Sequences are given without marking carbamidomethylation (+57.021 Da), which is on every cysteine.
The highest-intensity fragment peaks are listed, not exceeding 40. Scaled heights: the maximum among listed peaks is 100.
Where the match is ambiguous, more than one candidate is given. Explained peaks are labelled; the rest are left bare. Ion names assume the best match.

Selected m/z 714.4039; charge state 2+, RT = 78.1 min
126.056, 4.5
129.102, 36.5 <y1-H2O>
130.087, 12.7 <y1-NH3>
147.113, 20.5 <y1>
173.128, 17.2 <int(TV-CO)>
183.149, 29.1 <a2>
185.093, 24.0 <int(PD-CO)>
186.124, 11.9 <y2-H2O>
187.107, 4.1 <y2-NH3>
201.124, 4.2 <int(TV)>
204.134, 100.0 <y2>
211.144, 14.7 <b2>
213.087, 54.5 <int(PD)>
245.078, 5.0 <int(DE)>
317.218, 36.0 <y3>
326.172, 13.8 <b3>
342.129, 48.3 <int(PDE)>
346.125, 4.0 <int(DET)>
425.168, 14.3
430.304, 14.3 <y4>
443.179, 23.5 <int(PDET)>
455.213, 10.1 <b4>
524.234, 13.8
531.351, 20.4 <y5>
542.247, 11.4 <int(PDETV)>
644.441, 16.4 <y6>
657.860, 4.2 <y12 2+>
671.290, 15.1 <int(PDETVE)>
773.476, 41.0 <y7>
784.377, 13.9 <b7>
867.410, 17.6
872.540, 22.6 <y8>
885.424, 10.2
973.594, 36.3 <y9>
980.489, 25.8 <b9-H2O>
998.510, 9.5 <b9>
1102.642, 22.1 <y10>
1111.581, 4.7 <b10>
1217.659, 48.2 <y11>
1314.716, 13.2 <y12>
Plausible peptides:
1. IPDETVELTLIGK | 99%
Modified residues: none
Theoretical neutral mass: 1426.7919 Da
Error: +0.9 ppm
Backbone bonds with an ion: 12 of 12
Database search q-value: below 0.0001
Neutral mass: 1426.793 Da
Stretches of unproven order: none

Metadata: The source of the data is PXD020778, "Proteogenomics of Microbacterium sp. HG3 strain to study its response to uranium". Material from Microbacterium sp. was analysed. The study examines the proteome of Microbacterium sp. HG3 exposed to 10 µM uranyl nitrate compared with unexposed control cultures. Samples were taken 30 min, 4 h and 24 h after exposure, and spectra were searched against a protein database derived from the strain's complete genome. Sample conditions: strain: HG3. Protease for the digest: trypsin. Acquired on Q Exactive HF.